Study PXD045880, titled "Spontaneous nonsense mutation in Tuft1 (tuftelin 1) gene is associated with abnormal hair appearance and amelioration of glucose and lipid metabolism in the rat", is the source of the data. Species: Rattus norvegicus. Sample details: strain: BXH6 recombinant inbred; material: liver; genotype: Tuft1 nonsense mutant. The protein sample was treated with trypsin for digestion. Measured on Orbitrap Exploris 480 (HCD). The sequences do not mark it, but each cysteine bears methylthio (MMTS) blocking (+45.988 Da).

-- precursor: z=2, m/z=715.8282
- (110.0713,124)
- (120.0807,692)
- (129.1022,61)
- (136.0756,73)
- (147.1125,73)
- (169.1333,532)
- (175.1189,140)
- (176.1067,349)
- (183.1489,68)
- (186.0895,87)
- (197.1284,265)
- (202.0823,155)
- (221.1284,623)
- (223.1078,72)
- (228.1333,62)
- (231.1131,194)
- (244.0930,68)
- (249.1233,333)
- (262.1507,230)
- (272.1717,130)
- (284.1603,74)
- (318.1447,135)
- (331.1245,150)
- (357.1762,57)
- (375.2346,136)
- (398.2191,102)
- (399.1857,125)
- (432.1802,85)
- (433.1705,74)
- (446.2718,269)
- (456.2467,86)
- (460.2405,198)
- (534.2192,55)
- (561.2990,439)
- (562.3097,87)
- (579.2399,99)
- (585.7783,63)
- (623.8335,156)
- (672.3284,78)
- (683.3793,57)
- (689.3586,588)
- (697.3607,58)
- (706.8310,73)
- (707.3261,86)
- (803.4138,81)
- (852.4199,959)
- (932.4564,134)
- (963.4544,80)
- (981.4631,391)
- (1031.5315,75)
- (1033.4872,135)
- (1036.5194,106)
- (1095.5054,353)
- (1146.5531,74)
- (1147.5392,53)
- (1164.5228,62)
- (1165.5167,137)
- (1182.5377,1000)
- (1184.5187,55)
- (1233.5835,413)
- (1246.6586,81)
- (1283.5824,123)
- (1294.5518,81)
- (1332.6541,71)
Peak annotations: 175.1189 [y1 +R]; 262.1507 [y2 +S]; 375.2346 [y3 +L]; 446.2718 [y4 +A]; 561.2990 [y5 +D]; 689.3586 [y6 +Q]; 852.4199 [y7 +Y]; 981.4631 [y8 +E]; 1095.5054 [y9 +N]; 1182.5377 [y10 +S]; 1283.5824 [y11 +T]; 249.1233 [b2 +FT]; 579.2399 [b5 +SNE]; 672.3284 [y6-17]; 963.4544 [y8-18]; 1164.5228 [y10-18]; 1165.5167 [y10-17]; 231.1131 [b2-18]; 318.1447 [b3-18]; 433.1705 [b4-17]; 221.1284 [a2]; 706.8310 [parent-18^2]; 202.0823 [internal SN]; 244.0930 [internal NE]; 331.1245 [internal SNE]; 120.0807 [imm(F)]; 136.0756 [imm(Y)]; 707.3261 [parent-18^2 13C]
Rank 1: FTSNEYQDALSR [fairly confident]
Modifications: none; Precursor mass error: -3.9 ppm; Explained intensity: 64%; Backbone bonds with an ion: 11 of 11; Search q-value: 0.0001; From protein: N-acetylgalactosamine-6-sulfatase (Galns, Q32KJ6); Organism: Rattus norvegicus; Order not fixed by the main ion series: none